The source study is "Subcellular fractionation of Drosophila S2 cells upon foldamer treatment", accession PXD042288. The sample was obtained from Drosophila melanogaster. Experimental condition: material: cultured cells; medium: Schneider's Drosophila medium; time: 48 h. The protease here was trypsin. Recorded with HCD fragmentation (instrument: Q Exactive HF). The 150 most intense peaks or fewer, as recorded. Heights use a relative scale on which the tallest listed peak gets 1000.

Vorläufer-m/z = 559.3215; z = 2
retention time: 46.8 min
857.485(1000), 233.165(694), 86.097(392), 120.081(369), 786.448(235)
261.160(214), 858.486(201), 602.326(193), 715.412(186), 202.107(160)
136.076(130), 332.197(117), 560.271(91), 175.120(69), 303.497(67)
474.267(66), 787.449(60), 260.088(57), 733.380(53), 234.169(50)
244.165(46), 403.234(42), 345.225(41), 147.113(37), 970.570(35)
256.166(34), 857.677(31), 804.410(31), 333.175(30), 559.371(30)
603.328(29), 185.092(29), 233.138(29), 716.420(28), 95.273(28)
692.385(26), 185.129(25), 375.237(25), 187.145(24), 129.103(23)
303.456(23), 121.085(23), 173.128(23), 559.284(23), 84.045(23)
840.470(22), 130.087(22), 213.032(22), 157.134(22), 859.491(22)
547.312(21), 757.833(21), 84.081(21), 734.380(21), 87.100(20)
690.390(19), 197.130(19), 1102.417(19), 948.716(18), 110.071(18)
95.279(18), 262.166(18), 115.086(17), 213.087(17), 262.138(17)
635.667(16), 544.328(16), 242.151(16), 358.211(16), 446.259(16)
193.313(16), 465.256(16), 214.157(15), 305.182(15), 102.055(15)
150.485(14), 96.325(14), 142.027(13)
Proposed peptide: FIAALQEAVR (99%)
Modified residues: none | Theoretical neutral mass: 1116.6291 Da | Precursor mass error: -0.6 ppm | Organism: Drosophila melanogaster | Measured neutral mass: 1116.628 Da | Residues the ladder does not order: A8-V9
Peak labels: 84.05 (Imm-E-H2O) | 86.10 (Imm-L/I) | 87.10 (Imm-L/I isotope) | 102.06 (Imm-E) | 120.08 (Imm-F) | 121.09 (Imm-F isotope) | 157.13 (int. IA-CO) | 175.12 (y1) | 185.13 (int. IA) | 214.16 (int. LQ-CO) | 233.17 (a2) | 234.17 (a2 isotope) | 242.15 (int. LQ) | 256.17 (int. IAA) | 261.16 (b2) | 332.20 (b3) | 345.23 (y3) | 358.21 (y6++) | 375.24 (a4) | 403.23 (b4) | 474.27 (y4) | 602.33 (y5) | 603.33 (y5 isotope) | 715.41 (y6) | 716.42 (y6 isotope) | 786.45 (y7) | 787.45 (y7 isotope) | 857.49 (y8) | 858.49 (y8 isotope) | 859.49 (y8 2nd isotope) | 970.57 (y9)